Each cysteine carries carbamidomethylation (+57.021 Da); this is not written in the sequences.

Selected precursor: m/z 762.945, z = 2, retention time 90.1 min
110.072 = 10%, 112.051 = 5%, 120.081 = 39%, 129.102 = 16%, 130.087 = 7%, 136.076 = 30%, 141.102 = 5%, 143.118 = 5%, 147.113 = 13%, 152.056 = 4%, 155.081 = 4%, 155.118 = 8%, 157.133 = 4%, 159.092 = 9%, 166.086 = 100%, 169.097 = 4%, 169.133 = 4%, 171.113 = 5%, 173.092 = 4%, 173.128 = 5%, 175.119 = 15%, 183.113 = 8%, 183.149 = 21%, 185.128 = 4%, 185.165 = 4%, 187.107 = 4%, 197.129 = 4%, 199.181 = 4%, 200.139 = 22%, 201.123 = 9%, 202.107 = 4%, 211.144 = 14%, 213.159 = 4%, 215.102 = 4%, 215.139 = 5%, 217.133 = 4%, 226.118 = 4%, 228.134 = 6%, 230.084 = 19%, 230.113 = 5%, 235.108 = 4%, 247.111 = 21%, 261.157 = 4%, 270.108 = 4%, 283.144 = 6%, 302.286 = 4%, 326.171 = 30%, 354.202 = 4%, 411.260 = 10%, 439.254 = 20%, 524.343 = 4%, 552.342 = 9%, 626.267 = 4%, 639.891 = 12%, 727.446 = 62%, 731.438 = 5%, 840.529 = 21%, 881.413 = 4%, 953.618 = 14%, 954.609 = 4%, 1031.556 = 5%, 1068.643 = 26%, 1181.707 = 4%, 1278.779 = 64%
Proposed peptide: VM[Oxidation]PLDILPTQLLR
Chance of being right: 0.99
Modified residues: oxidation on M2; Elemental formula: C69H121N17O19S; Theoretical neutral mass: 1523.8745 Da; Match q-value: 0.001; Observed mass: 1523.875 Da
Ions assigned: [(175.119, "y1"), (727.446, "y6"), (840.529, "y7"), (953.618, "y8"), (1068.643, "y9"), (1278.779, "y11"), (639.891, "y11 2+"), (247.111, "b2"), (183.113, "b2-CH4SO"), (326.171, "internal-PLD"), (439.254, "internal-PLDI"), (552.342, "internal-PLDIL")]

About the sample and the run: enzyme=trypsin. The fragmentation method was HCD, and the measurements were made on Q Exactive HF-X.